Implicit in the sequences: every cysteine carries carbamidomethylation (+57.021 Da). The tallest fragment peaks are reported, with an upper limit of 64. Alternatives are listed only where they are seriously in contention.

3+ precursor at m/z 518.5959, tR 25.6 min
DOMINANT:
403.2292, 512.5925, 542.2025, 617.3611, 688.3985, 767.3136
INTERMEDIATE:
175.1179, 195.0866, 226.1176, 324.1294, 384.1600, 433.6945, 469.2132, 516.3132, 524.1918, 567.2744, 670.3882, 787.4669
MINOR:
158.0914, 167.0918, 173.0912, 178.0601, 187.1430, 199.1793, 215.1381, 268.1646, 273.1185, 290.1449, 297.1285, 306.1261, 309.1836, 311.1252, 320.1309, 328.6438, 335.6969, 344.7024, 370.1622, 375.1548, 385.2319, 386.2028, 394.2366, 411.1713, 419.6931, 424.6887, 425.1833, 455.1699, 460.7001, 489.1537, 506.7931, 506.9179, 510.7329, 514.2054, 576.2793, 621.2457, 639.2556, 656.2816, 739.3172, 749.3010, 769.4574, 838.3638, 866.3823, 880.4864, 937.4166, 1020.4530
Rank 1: GHEMSPQVATLIDR (0.99)
PTMs: none | Chemical formula: C65H108N20O22S | Calculated monoisotopic mass: 1552.7668 Da | Error: -0.6 ppm | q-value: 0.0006
Annotated peaks:
158.09  y1-NH3
167.09  a2
173.09  internal-AT
175.12  y1
187.14  internal-TL-CO
195.09  b2
215.14  internal-TL
226.12  internal-PQ
273.12  y2-NH3
290.14  y2
309.18  y5++
311.13  b6-H2O++
320.13  b6++
324.13  b3
335.70  y6-H2O++
344.70  y6++
375.15  b7-H2O++
384.16  b7++
385.23  y7-H2O++
386.20  y3-NH3
394.24  y7++
403.23  y3
424.69  b8-H2O++
425.18  b8-NH3++
433.69  b8++
455.17  b4
460.70  b9-NH3++
469.21  b9++
506.79  y9++
510.73  b10-H2O++
512.59  parent-H2O+++
514.21  a5
516.31  y4
524.19  b5-H2O
542.20  b5
567.27  b11-H2O++
576.28  b11++
617.36  y5
621.25  b6-H2O
639.26  b6
670.39  y6-H2O
688.40  y6
739.32  a7
749.30  b7-H2O
767.31  b7
769.46  y7-H2O
787.47  y7
866.38  b8
937.42  b9
1020.45  b10-H2O

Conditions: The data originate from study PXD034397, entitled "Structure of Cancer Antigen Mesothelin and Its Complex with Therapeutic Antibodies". Species sampled: Homo sapiens. Affinity-purified mesothelin reduced, alkylated, trypsin digested; nano-LC-MS/MS on Orbitrap Fusion Tribrid with HCD-triggered CID based on glycan oxonium ions. Recorded for this sample: material: patient ascites, purified mesothelin; extract: affinity purified, trypsin digest. The sample was digested using trypsin. Tandem mass spectra were obtained on Orbitrap Fusion.